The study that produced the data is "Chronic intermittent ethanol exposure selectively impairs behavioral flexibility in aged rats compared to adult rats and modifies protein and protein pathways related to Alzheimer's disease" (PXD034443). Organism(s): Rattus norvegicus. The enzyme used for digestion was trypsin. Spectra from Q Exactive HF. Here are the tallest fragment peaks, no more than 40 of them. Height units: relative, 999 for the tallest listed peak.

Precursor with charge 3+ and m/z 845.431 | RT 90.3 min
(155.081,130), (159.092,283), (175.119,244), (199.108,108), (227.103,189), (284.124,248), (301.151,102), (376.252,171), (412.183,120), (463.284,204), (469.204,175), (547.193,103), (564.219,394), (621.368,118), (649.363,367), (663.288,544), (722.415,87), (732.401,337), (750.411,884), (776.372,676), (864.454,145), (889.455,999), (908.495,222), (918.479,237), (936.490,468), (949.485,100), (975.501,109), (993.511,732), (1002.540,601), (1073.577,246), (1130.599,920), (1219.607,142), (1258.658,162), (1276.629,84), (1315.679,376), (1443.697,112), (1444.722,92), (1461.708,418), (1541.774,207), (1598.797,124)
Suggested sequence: (+304.21)-ASWTWGPEGQGAILLVNC(+57.02)DR
ID confidence: confident, 99%
Calculated mass: 2533.2708 Da
Intensity explained: 97%
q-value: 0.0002
Observed mass: 2533.271 Da
Peak labels:
(155.081,130) [int. GP], (159.092,283) [Imm-W], (175.119,244) [y1], (199.108,108) [int. PE-CO], (227.103,189) [int. PE], (284.124,248) [int. GPE], (301.151,102) [?], (376.252,171) [b1], (412.183,120) [int. PEGQ], (463.284,204) [b2], (469.204,175) [int. PEGQG], (547.193,103) [y4-NH3], (564.219,394) [y4], (621.368,118) [a3], (649.363,367) [b3], (663.288,544) [y5], (722.415,87) [a4], (732.401,337) [b4-H2O], (750.411,884) [b4], (776.372,676) [y6], (864.454,145) [?], (889.455,999) [y7], (908.495,222) [a5], (918.479,237) [b5-H2O], (936.490,468) [b5], (949.485,100) [?], (975.501,109) [b6-H2O], (993.511,732) [b6], (1002.540,601) [y8], (1073.577,246) [y9], (1130.599,920) [y10], (1219.607,142) [b8], (1258.658,162) [y11], (1276.629,84) [b9], (1315.679,376) [y12], (1443.697,112) [b11-H2O], (1444.722,92) [y13], (1461.708,418) [b11], (1541.774,207) [y14], (1598.797,124) [y15]